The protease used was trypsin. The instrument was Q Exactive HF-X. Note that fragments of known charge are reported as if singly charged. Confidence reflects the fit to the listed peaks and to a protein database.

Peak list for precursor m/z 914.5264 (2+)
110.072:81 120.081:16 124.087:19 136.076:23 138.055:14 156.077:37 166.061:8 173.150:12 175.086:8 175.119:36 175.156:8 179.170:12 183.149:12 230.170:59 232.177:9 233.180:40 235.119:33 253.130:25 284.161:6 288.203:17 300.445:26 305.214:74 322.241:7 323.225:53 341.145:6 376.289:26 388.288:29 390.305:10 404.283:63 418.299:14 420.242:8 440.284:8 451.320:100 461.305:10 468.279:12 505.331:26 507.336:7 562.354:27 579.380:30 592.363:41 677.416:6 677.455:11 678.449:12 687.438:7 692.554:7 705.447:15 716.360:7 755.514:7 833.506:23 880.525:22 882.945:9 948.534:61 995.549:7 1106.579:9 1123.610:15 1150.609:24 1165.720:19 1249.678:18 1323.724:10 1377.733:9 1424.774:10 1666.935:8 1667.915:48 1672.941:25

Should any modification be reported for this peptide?
Yes, the peptide has a TMTpro tag on the N-terminus, oxidation on W7 and a TMTpro tag on K10.

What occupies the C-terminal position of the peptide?
K = lysine.

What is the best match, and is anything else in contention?
(+304.21)-VTSIQDW(+15.99)VQK(+304.21)
How sure: highly likely, 90%

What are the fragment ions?
451.320 y1+ | 305.214 tag ion | 404.283 b1+ | 948.534 b6+ | 592.363 b3+ | 579.380 y2+ | 562.354 y2-NH3+ | 376.289 a1+ | 505.331 b2+ | 1150.609 b7+ | 833.506 b5+ | 880.525 y4+ | 1249.678 b8+ | 1123.610 y6+ | 705.447 b4+ | 678.449 y3+ | 677.455 a4+ | 1424.774 y9+ | 1323.724 y8+ | 1106.579 y6-NH3+ | 1377.733 b9+ | 995.549 y5+ | 687.438 b4-H2O+